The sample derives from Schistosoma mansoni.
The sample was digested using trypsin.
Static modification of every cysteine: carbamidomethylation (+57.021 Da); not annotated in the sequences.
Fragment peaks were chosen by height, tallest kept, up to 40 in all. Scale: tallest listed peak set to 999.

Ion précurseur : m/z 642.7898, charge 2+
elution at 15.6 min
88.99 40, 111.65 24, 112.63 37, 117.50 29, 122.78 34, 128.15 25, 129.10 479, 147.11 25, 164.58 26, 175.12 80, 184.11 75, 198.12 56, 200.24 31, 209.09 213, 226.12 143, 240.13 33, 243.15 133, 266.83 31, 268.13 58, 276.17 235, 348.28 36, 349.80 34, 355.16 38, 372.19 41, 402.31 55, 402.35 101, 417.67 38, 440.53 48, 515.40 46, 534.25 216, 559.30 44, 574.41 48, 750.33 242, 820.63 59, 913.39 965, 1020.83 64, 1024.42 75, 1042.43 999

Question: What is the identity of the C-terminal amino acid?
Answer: R (arginine).

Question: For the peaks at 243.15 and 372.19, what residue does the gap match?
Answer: Observed difference: 129.04. Matching residue: glutamate (E). Residue mass: 129.04.

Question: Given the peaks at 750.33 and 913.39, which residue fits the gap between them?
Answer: Observed difference: 163.06. Matching residue: tyrosine (Y). Residue mass: 163.06.

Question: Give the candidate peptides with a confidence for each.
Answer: NKEYTDEETR
Assignment confidence: 99%

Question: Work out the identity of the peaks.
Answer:
- y1, 175.12
- b2-NH3, 226.12
- b2, 243.15
- y2, 276.17
- b3-NH3, 355.16
- b3, 372.19
- y4, 534.25
- y6, 750.33
- y7, 913.39
- y8-H2O, 1024.42
- y8, 1042.43

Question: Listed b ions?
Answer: b2 and b3.